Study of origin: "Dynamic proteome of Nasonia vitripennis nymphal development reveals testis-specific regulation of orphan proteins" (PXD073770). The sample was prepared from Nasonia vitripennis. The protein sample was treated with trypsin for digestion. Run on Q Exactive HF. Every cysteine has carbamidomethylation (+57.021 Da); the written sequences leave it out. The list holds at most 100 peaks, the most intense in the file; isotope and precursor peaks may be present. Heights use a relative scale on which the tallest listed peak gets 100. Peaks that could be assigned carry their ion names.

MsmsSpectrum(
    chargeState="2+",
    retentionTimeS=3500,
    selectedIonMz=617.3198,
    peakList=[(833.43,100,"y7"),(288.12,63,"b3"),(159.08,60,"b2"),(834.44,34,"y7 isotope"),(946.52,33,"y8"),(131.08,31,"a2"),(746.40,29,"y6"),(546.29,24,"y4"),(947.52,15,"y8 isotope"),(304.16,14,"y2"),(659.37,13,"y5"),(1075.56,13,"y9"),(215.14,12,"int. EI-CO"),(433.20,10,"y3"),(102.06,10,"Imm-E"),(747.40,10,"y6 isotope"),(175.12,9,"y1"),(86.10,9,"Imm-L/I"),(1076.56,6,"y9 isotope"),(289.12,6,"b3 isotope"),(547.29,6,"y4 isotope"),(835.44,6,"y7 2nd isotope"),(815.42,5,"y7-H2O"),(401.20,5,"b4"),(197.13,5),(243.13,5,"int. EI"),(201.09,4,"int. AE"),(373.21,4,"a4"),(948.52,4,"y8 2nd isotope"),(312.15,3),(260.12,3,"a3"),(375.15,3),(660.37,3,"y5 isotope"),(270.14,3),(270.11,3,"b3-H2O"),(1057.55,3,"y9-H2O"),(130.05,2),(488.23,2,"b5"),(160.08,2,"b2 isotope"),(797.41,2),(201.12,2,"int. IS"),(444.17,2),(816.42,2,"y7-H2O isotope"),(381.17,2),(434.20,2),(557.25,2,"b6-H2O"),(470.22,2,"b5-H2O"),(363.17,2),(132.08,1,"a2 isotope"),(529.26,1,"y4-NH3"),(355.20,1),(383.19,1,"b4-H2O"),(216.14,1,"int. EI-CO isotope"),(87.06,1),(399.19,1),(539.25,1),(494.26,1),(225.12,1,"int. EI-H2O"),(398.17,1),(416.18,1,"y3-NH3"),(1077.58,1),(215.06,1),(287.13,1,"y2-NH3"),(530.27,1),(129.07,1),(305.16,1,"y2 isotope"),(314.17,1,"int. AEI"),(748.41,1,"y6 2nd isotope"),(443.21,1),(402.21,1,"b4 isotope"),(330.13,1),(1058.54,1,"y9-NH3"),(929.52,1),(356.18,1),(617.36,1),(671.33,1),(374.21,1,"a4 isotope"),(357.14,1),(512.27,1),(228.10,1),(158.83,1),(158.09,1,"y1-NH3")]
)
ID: SAEISSILEER
Estimated confidence: 0.99
Modifications: none; Molecular formula: C51H88N14O21; Precursor mass error: +0.2 ppm; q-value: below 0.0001; Protein: ATP synthase subunit alpha (100118763, A0A7M6UW39); Organism: Nasonia vitripennis; Measured neutral mass: 1232.625 Da